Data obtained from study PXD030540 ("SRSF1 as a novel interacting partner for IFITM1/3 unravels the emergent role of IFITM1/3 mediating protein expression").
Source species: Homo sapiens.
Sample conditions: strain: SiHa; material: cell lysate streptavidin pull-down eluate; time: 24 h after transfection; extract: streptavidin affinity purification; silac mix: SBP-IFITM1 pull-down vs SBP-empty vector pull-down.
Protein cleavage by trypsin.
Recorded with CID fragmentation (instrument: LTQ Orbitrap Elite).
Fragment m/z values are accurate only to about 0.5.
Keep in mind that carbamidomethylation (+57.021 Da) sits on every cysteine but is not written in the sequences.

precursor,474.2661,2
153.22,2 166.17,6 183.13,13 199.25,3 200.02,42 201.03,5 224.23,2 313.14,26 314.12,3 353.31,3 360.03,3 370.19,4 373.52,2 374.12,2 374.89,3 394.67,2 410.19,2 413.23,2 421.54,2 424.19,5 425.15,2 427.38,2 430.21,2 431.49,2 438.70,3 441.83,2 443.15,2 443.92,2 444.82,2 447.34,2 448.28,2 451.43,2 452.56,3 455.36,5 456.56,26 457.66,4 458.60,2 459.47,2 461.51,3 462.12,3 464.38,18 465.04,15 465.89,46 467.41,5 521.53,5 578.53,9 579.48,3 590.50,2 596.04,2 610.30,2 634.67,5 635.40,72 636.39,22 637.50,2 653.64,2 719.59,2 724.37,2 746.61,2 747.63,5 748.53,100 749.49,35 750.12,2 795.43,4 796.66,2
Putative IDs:
#1 AQLGGPEAAK[Label:13C(6)] (prob. 0.99)
Modified residues: a heavy SILAC label on K10; Elemental formula: C34[13C]6H68N12O14; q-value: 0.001; Source protein: Heat shock protein beta-1 (HSPB1, P04792); Position in protein: 189-198; Order not fixed by the main ion series: A1-Q2, E7-A8
Fragment annotation:
153.22,2(unknown) 166.17,6(unknown) 183.13,13(b2-NH3) 199.25,3(unknown) 200.02,42(b2) 201.03,5(unknown) 224.23,2(y2) 313.14,26(b3) 314.12,3(unknown) 353.31,3(b4-NH3) 360.03,3(unknown) 370.19,4(b4) 373.52,2(unknown) 374.12,2(unknown) 374.89,3(unknown) 394.67,2(unknown) 410.19,2(b5-NH3) 413.23,2(unknown) 421.54,2(unknown) 424.19,5(y4) 425.15,2(y4 isotope) 427.38,2(b5) 430.21,2(unknown) 431.49,2(unknown) 438.70,3(unknown) 441.83,2(unknown) 443.15,2(unknown) 443.92,2(unknown) 444.82,2(unknown) 447.34,2(unknown) 448.28,2(unknown) 451.43,2(unknown) 452.56,3(unknown) 455.36,5(unknown) 456.56,26(unknown) 457.66,4(unknown) 458.60,2(unknown) 459.47,2(unknown) 461.51,3(unknown) 462.12,3(unknown) 464.38,18(unknown) 465.04,15(parent-H2O++) 465.89,46(unknown) 467.41,5(unknown) 521.53,5(unknown) 578.53,9(y6) 579.48,3(y6 isotope) 590.50,2(unknown) 596.04,2(unknown) 610.30,2(unknown) 634.67,5(unknown) 635.40,72(y7) 636.39,22(unknown) 637.50,2(unknown) 653.64,2(unknown) 719.59,2(unknown) 724.37,2(b8) 746.61,2(unknown) 747.63,5(unknown) 748.53,100(y8) 749.49,35(y8 isotope) 750.12,2(unknown) 795.43,4(b9) 796.66,2(unknown)